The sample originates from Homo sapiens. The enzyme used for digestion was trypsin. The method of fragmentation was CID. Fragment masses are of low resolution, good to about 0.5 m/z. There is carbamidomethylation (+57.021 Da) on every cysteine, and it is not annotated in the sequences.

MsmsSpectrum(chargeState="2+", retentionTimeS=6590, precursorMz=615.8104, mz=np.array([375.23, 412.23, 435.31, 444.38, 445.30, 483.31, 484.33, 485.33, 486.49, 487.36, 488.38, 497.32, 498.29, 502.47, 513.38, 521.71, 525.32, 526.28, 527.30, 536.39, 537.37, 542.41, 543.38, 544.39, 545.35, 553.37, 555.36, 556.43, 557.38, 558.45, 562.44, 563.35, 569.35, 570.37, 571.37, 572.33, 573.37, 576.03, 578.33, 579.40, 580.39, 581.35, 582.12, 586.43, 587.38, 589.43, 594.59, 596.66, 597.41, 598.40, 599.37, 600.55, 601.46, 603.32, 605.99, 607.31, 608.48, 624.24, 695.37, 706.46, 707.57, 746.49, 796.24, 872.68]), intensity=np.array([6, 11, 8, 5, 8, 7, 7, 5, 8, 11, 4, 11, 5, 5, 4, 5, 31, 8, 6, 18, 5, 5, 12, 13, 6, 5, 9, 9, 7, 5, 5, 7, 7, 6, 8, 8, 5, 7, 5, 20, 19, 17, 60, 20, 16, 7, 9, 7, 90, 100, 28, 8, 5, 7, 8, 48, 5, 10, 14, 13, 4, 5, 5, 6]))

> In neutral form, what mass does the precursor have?
It is 1229.606 Da, since (m/z − 1.00728) × 2 gives that value.

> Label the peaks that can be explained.
b4 at 412.23, y3 at 435.31, a5 at 497.32, b5 at 525.32, b5 13C at 526.28, y4 at 536.39, y4 13C at 537.37, y5-H2O at 589.43, b6 at 624.24, b7 at 695.37, y6 at 706.46, y6 13C at 707.57

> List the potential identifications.
(-17.03)-QANDLVATLM(+15.99)R (99%)